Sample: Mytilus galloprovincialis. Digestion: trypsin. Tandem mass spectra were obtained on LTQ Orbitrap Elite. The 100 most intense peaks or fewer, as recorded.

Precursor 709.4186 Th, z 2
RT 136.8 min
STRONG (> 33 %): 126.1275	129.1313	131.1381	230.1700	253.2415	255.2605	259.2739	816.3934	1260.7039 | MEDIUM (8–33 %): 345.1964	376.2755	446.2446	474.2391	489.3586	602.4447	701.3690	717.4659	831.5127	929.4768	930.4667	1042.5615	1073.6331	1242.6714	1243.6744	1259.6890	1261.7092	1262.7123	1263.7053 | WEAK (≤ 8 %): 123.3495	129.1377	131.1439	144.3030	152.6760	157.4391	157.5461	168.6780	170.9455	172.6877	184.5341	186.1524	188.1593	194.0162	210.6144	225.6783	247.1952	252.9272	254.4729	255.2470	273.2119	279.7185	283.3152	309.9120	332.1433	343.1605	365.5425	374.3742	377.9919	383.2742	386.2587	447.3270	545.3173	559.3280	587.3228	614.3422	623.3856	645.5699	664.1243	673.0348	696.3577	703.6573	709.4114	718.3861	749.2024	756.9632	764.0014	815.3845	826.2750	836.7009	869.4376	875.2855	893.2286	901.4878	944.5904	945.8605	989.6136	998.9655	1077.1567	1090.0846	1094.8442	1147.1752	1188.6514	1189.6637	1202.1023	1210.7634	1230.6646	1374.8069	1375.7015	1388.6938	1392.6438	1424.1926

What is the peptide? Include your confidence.
[TMT6plex]-DEINDLLK[TMT6plex]
Reliability: 99%
Other contenders: none

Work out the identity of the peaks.
y1 (376.2755), y2 (489.3586), y3 (602.4447), y4 (717.4659), y5 (831.5127), y6 (944.5904), y7 (1073.6331), b1 (345.1964), b2 (474.2391), b3 (587.3228), b4 (701.3690), b5 (816.3934), b6 (929.4768), b7 (1042.5615), a2 (446.2446), a3 (559.3280), a6 (901.4878), int(IND) (343.1605), intact tag (230.1700), tag reporter (126.1275), tag reporter (129.1313), tag reporter (129.1377), tag reporter (131.1381), tag reporter (131.1439)